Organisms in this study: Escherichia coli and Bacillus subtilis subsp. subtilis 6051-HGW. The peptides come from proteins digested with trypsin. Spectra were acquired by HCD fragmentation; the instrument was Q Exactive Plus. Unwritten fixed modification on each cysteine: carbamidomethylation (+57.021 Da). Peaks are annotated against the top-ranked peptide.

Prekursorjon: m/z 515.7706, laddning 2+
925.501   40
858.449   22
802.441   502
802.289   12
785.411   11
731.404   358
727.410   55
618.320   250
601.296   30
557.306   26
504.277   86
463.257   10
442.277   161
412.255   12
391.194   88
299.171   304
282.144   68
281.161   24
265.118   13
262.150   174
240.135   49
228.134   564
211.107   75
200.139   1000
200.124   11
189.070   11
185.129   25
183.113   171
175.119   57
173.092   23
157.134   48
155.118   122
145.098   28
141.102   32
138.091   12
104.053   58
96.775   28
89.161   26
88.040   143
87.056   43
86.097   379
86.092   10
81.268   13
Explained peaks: 175.119 y1 +R | 442.277 y4 +PGL | 557.306 y5 +D | 727.410 y7 +GL | 858.449 y8 +M | 173.092 b2 +AT | 145.098 a2 | 86.097 imm(L/I) | 88.040 imm(D) | 104.053 imm(M)
Possible identities:
  ATMGLDPGLR - very strong, 99%
Theoretical neutral mass: 1029.5277 Da
Backbone bonds with an ion: 5 of 9
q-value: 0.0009
Species: Escherichia coli
Observed mass: 1029.527 Da
Likely interfering peptide: NLALNIESR/2 at m/z 515.29, with 228.134 b2 | 262.150 y2 | 299.171 b3 | 391.194 y3 | 412.255 b4 | 504.277 y4 | 618.320 y5 | 731.404 y6 | 802.441 y7